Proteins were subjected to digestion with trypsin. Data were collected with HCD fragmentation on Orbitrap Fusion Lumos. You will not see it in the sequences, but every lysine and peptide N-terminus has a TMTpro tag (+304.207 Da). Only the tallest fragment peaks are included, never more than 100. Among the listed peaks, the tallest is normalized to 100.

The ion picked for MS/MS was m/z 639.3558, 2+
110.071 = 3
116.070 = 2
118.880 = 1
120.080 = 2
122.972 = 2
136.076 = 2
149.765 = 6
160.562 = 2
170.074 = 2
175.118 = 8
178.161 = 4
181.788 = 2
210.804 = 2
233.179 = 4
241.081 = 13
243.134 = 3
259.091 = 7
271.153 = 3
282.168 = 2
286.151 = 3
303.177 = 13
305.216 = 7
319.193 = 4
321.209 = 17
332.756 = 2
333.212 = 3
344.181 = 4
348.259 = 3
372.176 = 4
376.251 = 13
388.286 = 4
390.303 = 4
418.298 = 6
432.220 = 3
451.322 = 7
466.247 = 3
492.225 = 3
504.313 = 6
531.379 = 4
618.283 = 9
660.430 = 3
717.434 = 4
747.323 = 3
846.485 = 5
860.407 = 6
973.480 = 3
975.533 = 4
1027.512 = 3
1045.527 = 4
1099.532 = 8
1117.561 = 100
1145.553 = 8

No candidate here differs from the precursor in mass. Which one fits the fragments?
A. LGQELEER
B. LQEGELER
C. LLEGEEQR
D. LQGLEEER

Answer: C
Matched ions (b and y): 3 for A, 3 for B, 11 for C and 3 for D.

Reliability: 0.99
Explained peaks:
- y1, 175.118
- y2-NH3, 286.151
- y2, 303.177
- intact tag, 305.216
- a1, 390.303
- b1, 418.298
- y3, 432.220
- b2, 531.379
- y5, 618.283
- b3, 660.430
- y6, 747.323
- b5, 846.485
- y7, 860.407
- b6, 975.533